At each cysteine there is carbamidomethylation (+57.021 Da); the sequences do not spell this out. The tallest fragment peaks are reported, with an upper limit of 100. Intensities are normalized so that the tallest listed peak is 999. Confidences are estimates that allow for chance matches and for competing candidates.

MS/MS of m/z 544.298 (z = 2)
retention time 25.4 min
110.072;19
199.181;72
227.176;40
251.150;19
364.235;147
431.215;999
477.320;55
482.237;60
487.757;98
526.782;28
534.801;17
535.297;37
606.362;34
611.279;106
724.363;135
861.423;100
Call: IIHLEGSYR
Confidence in the match: very high
Lower-ranked matches: nothing close
Elemental formula: C49H78N14O14
Calculated monoisotopic mass: 1086.5822 Da
Matched intensity: 98%
Measured neutral mass: 1086.581 Da
Labelled peaks:
ion	m/z
y7^2	431.215
b3	364.235
y6	724.363
y5	611.279
y7	861.423
y8^2	487.757
a2	199.181
y4	482.237
b4	477.320
b2	227.176
precursor-H2O^2	535.297
b5	606.362
Imm-H	110.072
internal IH	251.150

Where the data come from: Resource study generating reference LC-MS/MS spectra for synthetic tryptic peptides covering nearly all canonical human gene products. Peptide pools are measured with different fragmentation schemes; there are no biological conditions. The fragmentation method was HCD. Origin: chemical peptide synthesis.